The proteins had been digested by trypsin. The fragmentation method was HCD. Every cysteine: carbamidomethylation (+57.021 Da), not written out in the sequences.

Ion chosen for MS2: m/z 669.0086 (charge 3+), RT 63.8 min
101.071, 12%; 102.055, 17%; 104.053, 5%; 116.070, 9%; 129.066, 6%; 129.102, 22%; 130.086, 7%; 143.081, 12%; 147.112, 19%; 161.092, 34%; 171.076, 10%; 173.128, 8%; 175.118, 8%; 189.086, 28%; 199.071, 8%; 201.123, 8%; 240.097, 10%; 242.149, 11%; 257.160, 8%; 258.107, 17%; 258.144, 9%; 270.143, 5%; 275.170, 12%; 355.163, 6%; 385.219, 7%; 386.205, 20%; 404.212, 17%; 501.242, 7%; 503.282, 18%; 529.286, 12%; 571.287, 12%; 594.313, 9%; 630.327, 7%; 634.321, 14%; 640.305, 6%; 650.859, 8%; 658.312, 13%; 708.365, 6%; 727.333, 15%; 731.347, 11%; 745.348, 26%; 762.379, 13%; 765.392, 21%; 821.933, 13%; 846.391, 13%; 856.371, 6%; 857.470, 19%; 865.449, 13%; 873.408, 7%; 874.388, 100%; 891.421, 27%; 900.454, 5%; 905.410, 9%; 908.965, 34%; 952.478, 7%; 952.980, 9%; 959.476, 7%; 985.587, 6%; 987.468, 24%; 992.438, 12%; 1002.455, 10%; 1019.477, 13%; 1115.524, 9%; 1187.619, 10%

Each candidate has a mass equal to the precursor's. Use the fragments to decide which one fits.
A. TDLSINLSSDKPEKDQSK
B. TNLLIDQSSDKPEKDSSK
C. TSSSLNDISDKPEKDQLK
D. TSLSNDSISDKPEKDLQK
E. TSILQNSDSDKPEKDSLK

It is C, TSSSLNDISDKPEKDQLK.

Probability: 0.99
Peak annotations:
mz,ion
147.112,y1
503.282,y4
857.470,y7
1187.619,y10
594.313,y10++
650.859,y11++
708.365,y12++
765.392,y13++
821.933,y14++
865.449,y15++
908.965,y16++
952.478,y17++
189.086,b2
905.410,b9
873.408,b16++
129.102,y1-H2O
130.086,y1-NH3
900.454,y16-NH3++
171.076,b2-H2O
258.107,b3-H2O
161.092,a2
101.071,Q immonium
102.055,E immonium
952.980,y17++ isotope